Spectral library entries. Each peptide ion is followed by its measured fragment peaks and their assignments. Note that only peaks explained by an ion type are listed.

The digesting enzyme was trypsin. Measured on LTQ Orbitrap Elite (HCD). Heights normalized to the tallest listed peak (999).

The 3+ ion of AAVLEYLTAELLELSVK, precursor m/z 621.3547
102.055 301 immonium E
115.087 357 a2
129.102 215 y1-H2O
136.075 286 immonium Y
143.082 431 b2
145.097 106 internal-TA-CO
147.113 380 y1
173.092 260 internal-TA
185.165 232 internal-VL-CO
199.180 102 internal-LL-CO
201.088 244 internal-AE
213.161 245 internal-VL
215.140 396 y4-NH3 2+
227.174 154 internal-LL
242.150 505 b3
243.134 675 internal-LE
246.182 182 y2
265.119 131 internal-EY-CO
293.112 100 internal-EY
302.135 94 internal-TAE
312.154 125 internal-ELS-H2O
314.170 137 internal-AEL
330.166 113 internal-ELS
333.214 372 y3
342.203 176 internal-VLE
344.718 69 y6 2+
355.233 143 b4
356.218 222 internal-ELL
406.197 328 internal-LEY
413.238 119 internal-AVLE
415.218 91 internal-LTAE
446.299 493 y4
484.276 263 b5
575.340 678 y5
647.342 316 b6
688.425 999 y6
801.515 644 y7
861.471 92 b8
912.540 95 y8-H2O
930.549 407 y8
1001.593 424 y9
1102.637 502 y10
1215.718 98 y11
Certainty: 99%

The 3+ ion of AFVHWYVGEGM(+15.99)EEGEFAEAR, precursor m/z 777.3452
102.055 180 immonium E
110.071 261 immonium H
120.081 168 immonium F
136.075 69 immonium Y
159.076 52 internal-GE-CO
175.119 233 y1
187.071 215 internal-GE
191.118 135 a2
205.064 119 internal-GM(+15.99)
219.113 147 b2
231.098 40 internal-EE-CO
241.082 48 internal-EE-H2O
244.093 168 internal-GEG
246.156 325 y2
259.093 41 internal-EE
277.085 85 internal-M(+15.99)E
296.151 57 internal-HW-CO
324.146 78 internal-HW
334.107 86 internal-EGM(+15.99)
375.198 158 y3
391.126 44 internal-GEGM(+15.99)
427.245 103 a4
446.235 273 y4
455.240 268 b4
573.770 53 b10 2+
586.277 72 internal-VHWY
593.304 446 y5
613.326 151 a5
641.320 323 b5
705.323 46 y6-NH3
722.346 154 y6
762.343 43 y7-NH3
779.369 999 y7
804.382 393 b6
890.401 100 y8-H2O
903.454 289 b7
908.412 419 y8
960.468 120 b8
1019.438 147 y9-H2O
1037.454 427 y9
1089.522 117 b9
1146.533 218 b10
1177.513 52 y11-CH4SO
Certainty: 99%

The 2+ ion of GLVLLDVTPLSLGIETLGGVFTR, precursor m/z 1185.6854
143.118 49 a2
171.113 130 b2
175.119 81 y1
185.164 50 internal-LV-CO
213.160 92 internal-LV
228.135 35 internal-LGG
270.181 480 b3
284.198 90 internal-LGI
316.152 45 internal-DVT
342.203 78 internal-LLD
355.271 61 a4
371.229 54 internal-LSLG
383.265 216 b4
441.273 38 internal-VLLD
496.349 67 b5
611.382 80 b6
636.349 72 y6
710.444 45 b7
793.482 35 b8-H2O
850.476 65 y8
979.525 64 y9
1092.607 40 y10
1149.630 201 y11
1262.715 65 y12
1349.746 100 y13
1462.822 37 y14
1463.819 45 y14 13C
1541.878 44 y15-H2O
1559.881 811 y15
1560.884 999 y15 13C
1660.927 242 y16
1661.930 439 y16 13C
1760.003 113 y17
1760.992 172 y17 13C
1875.017 152 y18
1988.110 64 y19
Certainty: 99%

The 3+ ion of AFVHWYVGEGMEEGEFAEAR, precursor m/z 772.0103
102.055 459 immonium E
104.053 399 immonium M
110.071 251 immonium H
120.081 301 immonium F
136.076 151 immonium Y
159.076 101 internal-GE-CO
159.091 60 immonium W
161.074 104 internal-GM-CO
175.119 274 y1
187.072 313 internal-GE
189.069 144 internal-GM
191.118 87 a2
219.113 126 b2
231.096 66 internal-EE-CO
241.082 102 internal-EE-H2O
244.093 201 internal-GEG
246.157 351 y2
259.091 107 internal-EE
261.090 61 internal-ME
318.111 57 internal-EGM
324.144 85 internal-HW
375.198 232 y3
427.243 104 a4
446.236 345 y4
455.240 336 b4
586.277 66 internal-VHWY
593.305 588 y5
613.326 153 a5
641.319 406 b5
722.346 185 y6
776.391 115 a6
779.369 999 y7
804.383 442 b6
903.449 374 b7
908.409 604 y8
960.468 179 b8
1019.447 178 y9-H2O
1020.438 93 y9-NH3
1037.454 501 y9
1089.509 136 b9
1146.539 410 b10
1168.491 91 y10
1225.507 109 y11
1277.579 97 b11
1406.609 63 b12
Certainty: 99%